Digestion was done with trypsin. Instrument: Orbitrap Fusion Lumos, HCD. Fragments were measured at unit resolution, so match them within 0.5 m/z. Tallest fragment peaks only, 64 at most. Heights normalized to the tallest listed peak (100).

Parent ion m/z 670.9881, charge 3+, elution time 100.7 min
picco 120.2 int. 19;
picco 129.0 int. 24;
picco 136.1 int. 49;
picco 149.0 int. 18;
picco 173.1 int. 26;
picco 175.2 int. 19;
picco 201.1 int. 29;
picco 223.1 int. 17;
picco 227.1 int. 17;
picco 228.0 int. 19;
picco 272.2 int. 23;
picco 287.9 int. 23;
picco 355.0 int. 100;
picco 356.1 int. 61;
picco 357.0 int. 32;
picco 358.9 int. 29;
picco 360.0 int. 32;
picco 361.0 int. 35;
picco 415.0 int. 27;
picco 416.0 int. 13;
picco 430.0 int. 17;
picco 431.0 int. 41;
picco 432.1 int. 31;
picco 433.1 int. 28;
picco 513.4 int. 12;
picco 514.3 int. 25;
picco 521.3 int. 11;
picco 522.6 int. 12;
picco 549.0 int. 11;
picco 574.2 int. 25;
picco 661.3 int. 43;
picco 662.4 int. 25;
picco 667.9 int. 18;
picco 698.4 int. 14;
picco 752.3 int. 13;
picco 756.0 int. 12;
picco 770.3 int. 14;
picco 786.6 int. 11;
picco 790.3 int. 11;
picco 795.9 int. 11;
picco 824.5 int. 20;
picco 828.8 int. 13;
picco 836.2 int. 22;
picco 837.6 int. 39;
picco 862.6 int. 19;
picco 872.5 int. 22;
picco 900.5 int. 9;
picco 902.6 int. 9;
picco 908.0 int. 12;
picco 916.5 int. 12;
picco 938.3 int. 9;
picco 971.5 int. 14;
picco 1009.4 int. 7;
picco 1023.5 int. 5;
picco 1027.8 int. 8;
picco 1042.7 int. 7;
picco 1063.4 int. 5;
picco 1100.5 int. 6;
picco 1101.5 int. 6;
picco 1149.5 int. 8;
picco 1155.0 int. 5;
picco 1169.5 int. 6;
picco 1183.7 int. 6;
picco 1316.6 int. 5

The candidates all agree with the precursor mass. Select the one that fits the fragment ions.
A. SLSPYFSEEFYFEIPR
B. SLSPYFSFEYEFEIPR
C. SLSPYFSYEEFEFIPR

A fits best. Match counts for b and y ions: 12 for A, 10 for B and 8 for C.

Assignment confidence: very strong
Fragment matches: imm Y = 136.1; a2 = 173.1; y1 = 175.2; b2 = 201.1; y2 = 272.2; y4 = 514.3; y5 = 661.3; y6 = 824.5; y13^2 = 862.6; y7 = 971.5; y8 = 1100.5; b10-H2O = 1169.5; y10 = 1316.6